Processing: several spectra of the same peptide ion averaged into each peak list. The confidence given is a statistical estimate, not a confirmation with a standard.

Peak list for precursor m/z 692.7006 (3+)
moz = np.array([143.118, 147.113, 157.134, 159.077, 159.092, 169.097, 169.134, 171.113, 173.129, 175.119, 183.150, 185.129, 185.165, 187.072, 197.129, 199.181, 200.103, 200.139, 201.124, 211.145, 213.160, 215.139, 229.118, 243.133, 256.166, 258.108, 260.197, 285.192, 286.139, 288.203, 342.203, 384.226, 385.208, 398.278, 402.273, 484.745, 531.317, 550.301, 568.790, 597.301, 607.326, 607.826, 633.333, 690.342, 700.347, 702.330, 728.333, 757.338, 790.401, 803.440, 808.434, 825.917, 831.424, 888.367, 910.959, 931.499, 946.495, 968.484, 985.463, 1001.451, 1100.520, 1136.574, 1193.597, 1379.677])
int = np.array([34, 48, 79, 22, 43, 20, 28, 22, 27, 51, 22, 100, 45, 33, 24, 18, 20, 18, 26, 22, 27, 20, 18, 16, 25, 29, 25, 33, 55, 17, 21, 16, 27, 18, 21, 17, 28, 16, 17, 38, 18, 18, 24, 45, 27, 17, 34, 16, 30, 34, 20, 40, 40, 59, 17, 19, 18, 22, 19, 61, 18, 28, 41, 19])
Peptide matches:
1. IAAGIASLWGPAHGGAN(deam)EAALK, very high
Modified residues: deamidation on N17
Chemical formula: C93H146N26O28
Bond coverage: 13 of 21
Species: Escherichia coli
Residues the ladder does not order: I1-A2, G4-I5, S7-L8, P11-A12, G14-N17
Annotation:
147.113	y1
260.197	y2
402.273	y4
531.317	y5
831.424	y9
968.484	y10
484.745	y10^2
1136.574	y12
568.790	y12^2
1193.597	y13
597.301	y13^2
1379.677	y14
690.342	y14^2
790.401	y16^2
825.917	y17^2
946.495	y20^2
185.129	b2
256.166	b3
700.347	y7-NH3
157.134	a2
143.118	int. GI-CO
159.077	int. AS
169.097	int. PA
171.113	int. GI
173.129	int. SL-CO
187.072	int. AN(deam)
200.103	int. AAG
201.124	int. SL
385.208	int. EAAL
159.092	imm(W)

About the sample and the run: Source organism: Escherichia coli. Fragmentation was done with HCD.